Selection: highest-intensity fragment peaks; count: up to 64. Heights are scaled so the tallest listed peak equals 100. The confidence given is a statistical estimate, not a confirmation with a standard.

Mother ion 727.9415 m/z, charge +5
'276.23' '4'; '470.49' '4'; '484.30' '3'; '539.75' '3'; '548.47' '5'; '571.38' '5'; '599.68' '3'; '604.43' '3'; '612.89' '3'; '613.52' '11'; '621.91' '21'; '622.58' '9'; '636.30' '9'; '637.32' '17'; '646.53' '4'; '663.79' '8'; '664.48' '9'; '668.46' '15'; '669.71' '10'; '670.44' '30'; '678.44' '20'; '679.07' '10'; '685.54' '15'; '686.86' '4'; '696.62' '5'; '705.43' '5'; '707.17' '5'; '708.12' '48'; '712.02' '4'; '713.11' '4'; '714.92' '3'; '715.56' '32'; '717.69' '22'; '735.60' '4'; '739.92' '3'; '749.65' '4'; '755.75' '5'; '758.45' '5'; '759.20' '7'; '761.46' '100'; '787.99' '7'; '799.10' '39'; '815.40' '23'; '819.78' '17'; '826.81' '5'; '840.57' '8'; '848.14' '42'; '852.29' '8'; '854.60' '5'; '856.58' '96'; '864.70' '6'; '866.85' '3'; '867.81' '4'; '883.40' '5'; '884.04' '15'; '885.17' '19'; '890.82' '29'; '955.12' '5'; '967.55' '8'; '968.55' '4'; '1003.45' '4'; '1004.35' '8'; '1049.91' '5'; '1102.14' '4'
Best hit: DVMQNHLLQM[Dioxidation]LC[Carbamidomethyl]LVAM[Oxidation]EKPASTNSDDVRDEK (very low) / DVM[Dioxidation]QNHLLQMLC[Carbamidomethyl]LVAM[Oxidation]EKPASTNSDDVRDEK (very low)
Measured neutral mass: 3634.671 Da
What each peak is, assuming the first: 276.23 = y(2) | 646.53 = y(5) | 761.46 = y(6) | 717.69 = y(13)++ | 613.52 = y(16)+++ | 955.12 = y(17)++ | 637.32 = y(17)+++ | 708.12 = y(19)+++ | 799.10 = y(21)+++ | 621.91 = b(10)++ | 678.44 = b(11)++ | 1102.14 = b(18)++

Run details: Sample organism: Homo sapiens. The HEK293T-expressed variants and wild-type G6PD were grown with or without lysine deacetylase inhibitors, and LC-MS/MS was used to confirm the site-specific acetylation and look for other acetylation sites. Sample details: genotype: G6PD site-specific acetyl-lysine K403; extract: in-gel trypsin digest of G6PD band. The protease here was trypsin. Measured on LTQ Orbitrap (CID). The fragment scans are low resolution (about ±0.5 m/z).